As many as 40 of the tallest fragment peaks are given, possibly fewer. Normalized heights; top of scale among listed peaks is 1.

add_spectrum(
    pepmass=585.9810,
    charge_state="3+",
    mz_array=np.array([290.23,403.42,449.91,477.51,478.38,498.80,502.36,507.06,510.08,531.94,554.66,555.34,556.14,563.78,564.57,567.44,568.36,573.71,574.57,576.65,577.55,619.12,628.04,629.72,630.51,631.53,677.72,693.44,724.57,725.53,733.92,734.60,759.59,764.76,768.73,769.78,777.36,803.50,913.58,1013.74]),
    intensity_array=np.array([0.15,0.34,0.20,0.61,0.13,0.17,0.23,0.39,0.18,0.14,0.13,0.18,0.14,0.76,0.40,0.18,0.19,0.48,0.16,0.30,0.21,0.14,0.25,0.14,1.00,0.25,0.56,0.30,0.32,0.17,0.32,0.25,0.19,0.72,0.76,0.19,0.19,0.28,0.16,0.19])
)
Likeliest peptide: EVPGEYGAPILGAVLDR
Posterior probability: 99%
PTMs: none | Molecular formula: C79H126N20O25 | Monoisotopic mass: 1754.9203 Da | Mass error: +0.5 ppm | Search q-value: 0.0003 | Neutral mass: 1754.921 Da | Order taken from the database: E1-V2, P3-A8, P9-I10, D16-R17
Assigned peaks: {"290.23": "y2", "403.42": "y3", "502.36": "y4", "573.71": "y5", "630.51": "y6", "477.51": "y9++", "764.76": "y15++", "803.50": "b8", "1013.74": "b10", "563.78": "b11++", "628.04": "b13++", "677.72": "b14++", "733.92": "b15++", "619.12": "b13-H2O++", "574.57": "y5 isotope", "631.53": "y6 isotope"}

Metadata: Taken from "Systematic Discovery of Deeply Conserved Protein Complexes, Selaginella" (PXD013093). Species: Selaginella moellendorffii. Experimental condition: run type: fraction series; material: green tissue; extract: native protein extract, size exclusion chromatography; fraction: SEC fraction 30. The digesting enzyme was trypsin. Measurements were performed with Orbitrap Fusion Lumos as the instrument. Expect fragment mass errors of up to 0.5 m/z.